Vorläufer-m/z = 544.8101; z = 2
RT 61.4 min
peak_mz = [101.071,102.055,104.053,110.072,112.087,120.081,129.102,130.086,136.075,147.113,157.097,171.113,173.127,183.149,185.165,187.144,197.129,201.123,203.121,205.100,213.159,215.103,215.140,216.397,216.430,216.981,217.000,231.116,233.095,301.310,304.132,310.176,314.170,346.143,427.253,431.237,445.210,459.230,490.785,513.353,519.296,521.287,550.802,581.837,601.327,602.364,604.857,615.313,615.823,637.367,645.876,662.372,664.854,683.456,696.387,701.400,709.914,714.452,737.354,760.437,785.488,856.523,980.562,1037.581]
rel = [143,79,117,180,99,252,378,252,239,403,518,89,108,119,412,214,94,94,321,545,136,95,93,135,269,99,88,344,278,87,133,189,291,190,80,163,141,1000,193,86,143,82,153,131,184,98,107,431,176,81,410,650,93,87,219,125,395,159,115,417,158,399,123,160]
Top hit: TMAAVQALGVK
Certainty: more likely than not, 75%
Precursor neutral mass: 1087.606 Da
Peak labels: immonium Q (101.071) | immonium M (104.053) | y1-H2O (129.102) | y1-NH3 (130.086) | y1 (147.113) | a2 (205.100) | b2 (233.095) | b3 (304.132) | y7 (714.452) | y8 (785.488) | y9 (856.523)

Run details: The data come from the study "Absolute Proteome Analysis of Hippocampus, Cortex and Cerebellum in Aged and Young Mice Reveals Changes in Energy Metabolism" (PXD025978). The sample derives from Mus musculus. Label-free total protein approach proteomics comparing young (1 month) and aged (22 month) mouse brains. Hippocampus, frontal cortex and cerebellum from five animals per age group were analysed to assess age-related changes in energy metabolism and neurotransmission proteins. Recorded for this sample: strain: C57BL/10J; extract: SDS lysate, MED FASP LysC and trypsin digest. The proteins had been digested by trypsin. Spectra were acquired by HCD fragmentation; the instrument was Q Exactive HF.